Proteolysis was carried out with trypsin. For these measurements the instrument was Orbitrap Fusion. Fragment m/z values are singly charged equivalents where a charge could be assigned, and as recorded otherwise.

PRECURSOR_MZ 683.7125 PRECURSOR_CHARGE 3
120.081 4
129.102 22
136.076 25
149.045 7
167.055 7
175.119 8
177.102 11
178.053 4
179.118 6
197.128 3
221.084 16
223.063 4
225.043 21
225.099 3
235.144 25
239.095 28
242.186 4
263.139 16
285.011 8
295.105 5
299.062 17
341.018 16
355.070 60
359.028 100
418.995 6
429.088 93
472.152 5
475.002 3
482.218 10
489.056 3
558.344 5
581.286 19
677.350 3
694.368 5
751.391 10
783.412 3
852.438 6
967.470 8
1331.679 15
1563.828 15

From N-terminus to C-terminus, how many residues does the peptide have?
The peptide has 18 residues.

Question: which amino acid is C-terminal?
It is arginine (R).

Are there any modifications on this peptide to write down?
Yes. On the peptide: carbamidomethylation on C17.

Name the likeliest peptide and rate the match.
VYLTLKPAPVDTGIVFC[+57.0215]R
P(correct): 0.99
Other possibilities: -

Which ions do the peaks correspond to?
175.119 y1, 482.218 y3, 581.286 y4, 694.368 y5, 751.391 y6, 852.438 y7, 967.470 y8, 1331.679 y12, 263.139 b2, 677.350 y5-NH3, 235.144 a2, 120.081 imm. F, 136.076 imm. Y

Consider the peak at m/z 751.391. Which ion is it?
m/z 751.391 is y6: the last 6 residues (GIVFCR), charge 1+.

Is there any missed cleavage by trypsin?
Zero.

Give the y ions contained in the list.
y1, y3, y4, y5, y6, y7, y8 and y12.

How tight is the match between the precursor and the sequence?
m/z (calc) = 683.7116; error = +1.4 ppm.